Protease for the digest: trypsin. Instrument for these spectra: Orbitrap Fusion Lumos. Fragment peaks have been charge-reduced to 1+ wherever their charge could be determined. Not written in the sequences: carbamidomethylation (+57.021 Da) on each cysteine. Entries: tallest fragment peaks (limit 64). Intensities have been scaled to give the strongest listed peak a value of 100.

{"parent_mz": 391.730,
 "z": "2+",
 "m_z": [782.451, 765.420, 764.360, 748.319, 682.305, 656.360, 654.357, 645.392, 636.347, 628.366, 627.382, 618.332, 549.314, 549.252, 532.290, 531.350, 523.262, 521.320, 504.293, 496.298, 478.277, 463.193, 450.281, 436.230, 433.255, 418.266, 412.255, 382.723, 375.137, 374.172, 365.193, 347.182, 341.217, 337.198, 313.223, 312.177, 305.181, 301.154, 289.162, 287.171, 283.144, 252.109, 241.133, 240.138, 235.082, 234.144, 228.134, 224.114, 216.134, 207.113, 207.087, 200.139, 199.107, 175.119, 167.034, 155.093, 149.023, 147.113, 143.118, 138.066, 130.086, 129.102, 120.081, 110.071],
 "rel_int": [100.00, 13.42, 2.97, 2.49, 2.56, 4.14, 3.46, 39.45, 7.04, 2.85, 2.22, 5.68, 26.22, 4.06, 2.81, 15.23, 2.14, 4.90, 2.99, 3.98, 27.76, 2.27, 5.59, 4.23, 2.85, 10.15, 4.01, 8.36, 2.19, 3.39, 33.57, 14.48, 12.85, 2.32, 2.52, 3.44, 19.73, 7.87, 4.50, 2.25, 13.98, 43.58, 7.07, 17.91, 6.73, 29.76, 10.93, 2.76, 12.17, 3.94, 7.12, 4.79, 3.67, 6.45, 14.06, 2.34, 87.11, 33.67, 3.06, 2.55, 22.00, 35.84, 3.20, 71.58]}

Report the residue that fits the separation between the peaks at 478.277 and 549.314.
Delta = 71.037; match: alanine (A) (residue mass 71.037).

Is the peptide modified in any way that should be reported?
No modifications to list.

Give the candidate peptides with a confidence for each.
* HNLLASK (very high, 99%)

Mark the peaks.
Imm-H: 110.071
y1-H2O: 129.102
y1-NH3: 130.086
y1: 147.113
internal NL-CO: 200.139
y2-H2O: 216.134
a2: 224.114
internal NL: 228.134
y2: 234.144
b2-NH3: 235.082
b2: 252.109
y3-H2O: 287.171
y3: 305.181
a3: 337.198
internal NLL: 341.217
b3-H2O: 347.182
b3: 365.193
p-H2O(2+): 382.723
internal NLLA: 412.255
y4: 418.266
a4: 450.281
b4: 478.277
a5: 521.320
y5: 531.350
b5-NH3: 532.290
b5: 549.314
b6-H2O: 618.332
y6-H2O: 627.382
y6-NH3: 628.366
b6: 636.347
y6: 645.392
p: 782.451

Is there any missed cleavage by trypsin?
No, none.

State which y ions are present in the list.
y1, y2, y3, y4, y5 and y6.

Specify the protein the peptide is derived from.
Spectrin beta chain, non-erythrocytic 1 (SPTBN1, Q01082), residues 1479 to 1485.